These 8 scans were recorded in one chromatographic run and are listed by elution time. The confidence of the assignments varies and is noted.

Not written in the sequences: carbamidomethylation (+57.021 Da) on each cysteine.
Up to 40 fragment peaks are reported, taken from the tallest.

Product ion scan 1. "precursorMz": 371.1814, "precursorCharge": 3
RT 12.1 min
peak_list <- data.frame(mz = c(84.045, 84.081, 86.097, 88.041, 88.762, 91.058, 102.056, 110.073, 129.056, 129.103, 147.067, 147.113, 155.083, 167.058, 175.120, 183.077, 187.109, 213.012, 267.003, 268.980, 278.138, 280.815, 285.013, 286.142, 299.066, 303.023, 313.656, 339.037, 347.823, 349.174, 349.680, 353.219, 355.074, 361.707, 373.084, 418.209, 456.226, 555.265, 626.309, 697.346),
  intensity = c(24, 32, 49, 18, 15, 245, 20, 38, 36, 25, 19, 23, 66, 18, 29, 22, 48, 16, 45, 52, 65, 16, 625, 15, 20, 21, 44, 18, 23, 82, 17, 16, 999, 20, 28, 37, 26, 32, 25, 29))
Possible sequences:
* EADVAAHQDR, probable, 90%
Modifications: none
Peptide ends: one end was not made by the enzyme
Residues the ladder does not order: E1-A2, D3-V4, Q8-D9
Matched peaks:
84.045  immonium E-H2O
88.041  immonium D
102.056  a1
110.073  immonium H
175.120  y1
183.077  b2-H2O
278.138  y4++
313.656  y5++
349.174  y6++
418.209  y3
456.226  y8++
555.265  y4
626.309  y5
697.346  y6

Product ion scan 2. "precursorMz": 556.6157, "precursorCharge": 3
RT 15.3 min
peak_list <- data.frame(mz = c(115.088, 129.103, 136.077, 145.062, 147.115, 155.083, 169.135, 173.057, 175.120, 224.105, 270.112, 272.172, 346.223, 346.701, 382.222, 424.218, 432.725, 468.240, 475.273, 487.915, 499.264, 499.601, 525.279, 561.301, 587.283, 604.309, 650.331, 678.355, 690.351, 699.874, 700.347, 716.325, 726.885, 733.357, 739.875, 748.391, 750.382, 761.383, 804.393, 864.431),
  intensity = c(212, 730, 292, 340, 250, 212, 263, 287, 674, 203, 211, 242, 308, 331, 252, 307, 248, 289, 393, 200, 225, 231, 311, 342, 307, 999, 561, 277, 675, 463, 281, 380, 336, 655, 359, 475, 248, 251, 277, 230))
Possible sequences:
* DGPVRPQNAEEEK[Carbamyl]R, probable, 90%
Modifications: carbamylation on K13
Residues the ladder does not order: D1-G2, P6-Q7
Matched peaks:
145.062  a2
155.083  int GP
173.057  b2
175.120  y1
270.112  b3
346.223  y2
382.222  int RPQ
424.218  b8-NH3++
432.725  b8++
468.240  b9++
475.273  y3
499.264  y12+++
499.601  y12+++ 13C
525.279  b5
587.283  y4-NH3
604.309  y4
650.331  y10++
699.874  y11++
716.325  y5-NH3
733.357  y5
739.875  y12-NH3++
748.391  y12++
750.382  b7
804.393  y6
864.431  b8

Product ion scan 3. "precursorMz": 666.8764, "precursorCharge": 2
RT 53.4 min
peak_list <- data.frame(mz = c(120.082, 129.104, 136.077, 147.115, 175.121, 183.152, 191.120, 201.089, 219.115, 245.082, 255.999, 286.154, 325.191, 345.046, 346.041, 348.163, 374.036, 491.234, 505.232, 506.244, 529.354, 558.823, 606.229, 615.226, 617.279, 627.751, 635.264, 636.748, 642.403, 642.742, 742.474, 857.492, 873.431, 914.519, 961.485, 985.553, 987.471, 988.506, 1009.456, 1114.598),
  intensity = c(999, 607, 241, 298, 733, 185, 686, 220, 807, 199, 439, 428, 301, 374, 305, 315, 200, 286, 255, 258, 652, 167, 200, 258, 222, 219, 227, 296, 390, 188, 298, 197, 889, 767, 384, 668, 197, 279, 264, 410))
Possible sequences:
* LTNSFQPSLLGR, uncertain, 40%
* PIHPINGLRCR, outside chance, 10%
Matched peaks (top candidate):
120.082  immonium F
175.121  y1
642.403  y6
988.506  b9

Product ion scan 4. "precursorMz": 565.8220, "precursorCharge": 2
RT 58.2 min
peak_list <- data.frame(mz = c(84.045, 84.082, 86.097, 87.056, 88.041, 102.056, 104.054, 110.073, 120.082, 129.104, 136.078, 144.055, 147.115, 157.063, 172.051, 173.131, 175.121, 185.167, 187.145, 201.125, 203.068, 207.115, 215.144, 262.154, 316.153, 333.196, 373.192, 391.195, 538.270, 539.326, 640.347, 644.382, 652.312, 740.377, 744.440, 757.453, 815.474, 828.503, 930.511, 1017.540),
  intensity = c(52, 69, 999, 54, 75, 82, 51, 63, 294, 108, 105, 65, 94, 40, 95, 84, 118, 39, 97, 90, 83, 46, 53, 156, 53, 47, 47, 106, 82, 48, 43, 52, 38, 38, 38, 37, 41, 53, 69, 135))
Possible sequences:
* ISDLQQLWK, secure, 98%
Modifications: none
Peptide ends: one end was not made by the enzyme
Residues the ladder does not order: L4-L7
Matched peaks:
84.045  immonium Q-NH3
84.082  immonium K-NH3
86.097  immonium L/I
88.041  immonium D
129.104  y1-H2O
147.115  y1
173.131  a2
201.125  b2
203.068  int SD
316.153  b3
333.196  y2
815.474  y6
930.511  y7
1017.540  y8

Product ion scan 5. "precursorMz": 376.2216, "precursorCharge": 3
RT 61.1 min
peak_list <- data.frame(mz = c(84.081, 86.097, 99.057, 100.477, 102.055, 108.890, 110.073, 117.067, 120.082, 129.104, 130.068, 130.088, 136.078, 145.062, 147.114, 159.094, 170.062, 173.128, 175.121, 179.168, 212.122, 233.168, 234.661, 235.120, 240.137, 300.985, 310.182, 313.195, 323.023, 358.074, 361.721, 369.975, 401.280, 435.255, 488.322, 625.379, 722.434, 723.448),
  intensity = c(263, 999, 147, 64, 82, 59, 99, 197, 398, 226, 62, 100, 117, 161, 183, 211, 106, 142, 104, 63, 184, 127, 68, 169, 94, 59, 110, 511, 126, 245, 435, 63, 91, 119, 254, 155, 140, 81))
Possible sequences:
* GSLFPHLSLR, secure, 99%
Modifications: none
Peptide ends: one end was not made by the enzyme
Residues the ladder does not order: G1-S2, L7-L9
Matched peaks:
86.097  immonium L/I
110.073  immonium H
117.067  a2
120.082  immonium F
145.062  b2
175.121  y1
235.120  int PH
240.137  b3-H2O
313.195  y5++
361.721  y6++
435.255  y7++
488.322  y4
625.379  y5
722.434  y6

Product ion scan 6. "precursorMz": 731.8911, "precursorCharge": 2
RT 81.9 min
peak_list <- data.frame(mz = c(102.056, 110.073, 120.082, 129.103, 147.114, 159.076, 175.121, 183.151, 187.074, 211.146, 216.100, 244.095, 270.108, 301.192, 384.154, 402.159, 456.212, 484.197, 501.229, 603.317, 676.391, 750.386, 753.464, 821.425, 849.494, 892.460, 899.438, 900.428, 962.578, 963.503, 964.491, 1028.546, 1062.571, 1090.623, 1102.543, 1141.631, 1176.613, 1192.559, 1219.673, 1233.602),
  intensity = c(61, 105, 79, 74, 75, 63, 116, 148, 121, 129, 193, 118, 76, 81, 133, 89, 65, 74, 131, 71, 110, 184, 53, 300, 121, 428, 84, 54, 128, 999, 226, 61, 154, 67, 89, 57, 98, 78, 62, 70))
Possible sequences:
* NEEGALSVLQQFK, probable, 85%
Modifications: none
Peptide ends: one end was not made by the enzyme
Residues the ladder does not order: N1-E2, G4-A5, S7-F12
Matched peaks:
102.056  immonium E
120.082  immonium F
129.103  y1-H2O
147.114  y1
216.100  a2
244.095  b2
849.494  y7
962.578  y8
1090.623  y10
1219.673  y11

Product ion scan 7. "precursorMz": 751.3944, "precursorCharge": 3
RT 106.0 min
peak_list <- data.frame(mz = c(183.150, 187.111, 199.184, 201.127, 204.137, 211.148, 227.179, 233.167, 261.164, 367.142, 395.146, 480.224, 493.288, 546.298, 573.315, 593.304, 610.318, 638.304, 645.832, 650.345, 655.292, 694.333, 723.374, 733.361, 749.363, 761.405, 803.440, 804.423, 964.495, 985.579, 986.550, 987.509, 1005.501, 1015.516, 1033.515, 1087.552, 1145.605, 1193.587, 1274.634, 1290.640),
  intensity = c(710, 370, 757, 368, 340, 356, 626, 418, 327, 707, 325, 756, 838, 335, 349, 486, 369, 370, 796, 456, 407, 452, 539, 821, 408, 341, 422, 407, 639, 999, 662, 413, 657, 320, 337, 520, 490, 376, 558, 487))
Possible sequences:
* HELLPSVNDITAVGPAHFYAT, outside chance, 30%
Matched peaks:
610.318  b11++
638.304  y5
645.832  b12++
987.509  b9-H2O
1005.501  b9
1015.516  y10-H2O
1033.515  y10

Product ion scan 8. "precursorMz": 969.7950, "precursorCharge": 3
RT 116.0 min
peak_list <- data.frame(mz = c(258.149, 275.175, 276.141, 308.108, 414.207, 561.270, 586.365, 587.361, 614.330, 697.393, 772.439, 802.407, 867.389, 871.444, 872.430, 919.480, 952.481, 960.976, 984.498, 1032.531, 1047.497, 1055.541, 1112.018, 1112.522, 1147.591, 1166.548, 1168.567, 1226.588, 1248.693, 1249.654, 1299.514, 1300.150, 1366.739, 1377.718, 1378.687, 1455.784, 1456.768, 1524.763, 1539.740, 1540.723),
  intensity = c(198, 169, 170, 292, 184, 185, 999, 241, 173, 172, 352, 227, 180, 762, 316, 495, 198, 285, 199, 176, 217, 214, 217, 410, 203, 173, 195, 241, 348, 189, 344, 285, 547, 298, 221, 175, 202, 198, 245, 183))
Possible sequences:
* FCFDIEAADRPGVSLTMQAFSEEER as its M+2 isotope, uncertain, 60%
Matched peaks:
308.108  b2
867.389  y7
1047.497  y19++
1112.018  y20++
1112.522  y20++ 13C
1168.567  y21++

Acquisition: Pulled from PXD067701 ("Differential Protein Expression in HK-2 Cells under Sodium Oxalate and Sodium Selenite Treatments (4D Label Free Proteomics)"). Species of origin: Homo sapiens. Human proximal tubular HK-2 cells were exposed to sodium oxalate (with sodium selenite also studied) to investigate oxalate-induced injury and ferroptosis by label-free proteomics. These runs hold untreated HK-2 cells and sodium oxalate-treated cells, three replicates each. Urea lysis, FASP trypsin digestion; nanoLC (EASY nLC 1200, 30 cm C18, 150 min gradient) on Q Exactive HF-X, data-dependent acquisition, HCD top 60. Recorded for this sample: strain: HK-2; material: cells. Proteins were digested with trypsin. Fragmentation type: HCD.